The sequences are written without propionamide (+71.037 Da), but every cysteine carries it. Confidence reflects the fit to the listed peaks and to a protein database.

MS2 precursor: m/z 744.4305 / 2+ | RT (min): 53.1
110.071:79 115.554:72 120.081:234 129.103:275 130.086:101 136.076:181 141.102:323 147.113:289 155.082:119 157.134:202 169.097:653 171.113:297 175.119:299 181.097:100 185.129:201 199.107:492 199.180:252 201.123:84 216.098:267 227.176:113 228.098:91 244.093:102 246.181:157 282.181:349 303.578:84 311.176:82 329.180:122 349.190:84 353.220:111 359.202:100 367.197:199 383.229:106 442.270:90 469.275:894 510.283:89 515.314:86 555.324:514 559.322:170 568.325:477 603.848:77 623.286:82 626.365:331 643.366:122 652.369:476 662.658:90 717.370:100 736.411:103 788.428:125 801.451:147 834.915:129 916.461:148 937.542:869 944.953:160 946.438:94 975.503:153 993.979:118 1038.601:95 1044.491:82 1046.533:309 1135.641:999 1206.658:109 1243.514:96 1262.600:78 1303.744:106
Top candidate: ALPAPTPTLAPVPSR
Conf.: confident
Also possible: -
Mods: none
Formula: C68H114N18O19
Theoretical neutral mass: 1486.8508 Da
Bonds covered: 9 of 14
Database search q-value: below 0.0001
Organism: Bos taurus
Order not shown by the fragments: A1-L2, P7-L9, P11-V12, P13-S14
What each peak is: 1135.641 is y11, 469.275 is y9²⁺, 937.542 is y9, 169.097 is internal PA, 555.324 is y5, 199.107 is internal PT, 568.325 is y11²⁺, 652.369 is y13²⁺, 282.181 is b3, 626.365 is y6, 141.102 is internal PA-CO, 175.119 is y1, 171.113 is internal PT-CO, 157.134 is a2, 185.129 is b2, 367.197 is internal PAPT, 559.322 is y11-H2O²⁺, 643.366 is y13-H2O²⁺, 353.220 is b4, 1303.744 is y13, 383.229 is internal PTLA, 359.202 is y3, 181.097 is internal PT-H2O, 1038.601 is y10, 603.848 is y12²⁺

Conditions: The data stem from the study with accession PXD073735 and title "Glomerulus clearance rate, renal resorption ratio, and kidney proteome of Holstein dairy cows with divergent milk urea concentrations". The sample material stems from Bos taurus. Experimental condition: strain: German Holstein; material: kidney cortex and medulla; medium: total mixed ration, 15% crude protein. Proteins were digested with trypsin. Tandem mass spectra were obtained on Q Exactive HF.